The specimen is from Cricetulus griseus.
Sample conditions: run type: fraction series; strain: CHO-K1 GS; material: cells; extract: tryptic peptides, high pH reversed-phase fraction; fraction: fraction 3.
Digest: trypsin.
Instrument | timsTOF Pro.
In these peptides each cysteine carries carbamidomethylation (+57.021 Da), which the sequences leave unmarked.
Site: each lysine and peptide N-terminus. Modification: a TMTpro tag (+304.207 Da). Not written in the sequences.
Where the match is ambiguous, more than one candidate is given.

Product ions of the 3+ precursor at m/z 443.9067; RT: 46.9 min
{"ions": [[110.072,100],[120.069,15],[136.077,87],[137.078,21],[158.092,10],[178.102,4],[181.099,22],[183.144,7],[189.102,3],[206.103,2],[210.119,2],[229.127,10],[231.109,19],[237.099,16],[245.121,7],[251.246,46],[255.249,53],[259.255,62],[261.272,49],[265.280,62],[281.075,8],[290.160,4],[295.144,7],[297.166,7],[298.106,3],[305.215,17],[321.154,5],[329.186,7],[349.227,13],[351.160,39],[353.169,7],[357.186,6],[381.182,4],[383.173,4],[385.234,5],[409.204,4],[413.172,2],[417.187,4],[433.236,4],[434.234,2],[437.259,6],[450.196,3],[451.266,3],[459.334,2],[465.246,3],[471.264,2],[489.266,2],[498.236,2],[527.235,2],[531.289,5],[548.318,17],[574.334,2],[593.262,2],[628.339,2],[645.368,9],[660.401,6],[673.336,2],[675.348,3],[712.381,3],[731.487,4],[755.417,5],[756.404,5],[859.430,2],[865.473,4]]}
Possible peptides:
1. CHT(-h2o)PPLYR [unlikely, 30%]
2. another sequence or form [likely, 70%]
Precursor neutral mass: 1328.698 Da
Annotation: 110.072 (imm H) | 136.077 (imm Y) | 158.092 (y_1-NH3) | 305.215 (tag ion) | 321.154 (y_2-NH3) | 433.236 (y_7++) | 434.234 (y_3-NH3) | 451.266 (y_3) | 465.246 (b_1) | 531.289 (y_4-NH3) | 548.318 (y_4) | 628.339 (y_5-NH3) | 645.368 (y_5) | 865.473 (y_7)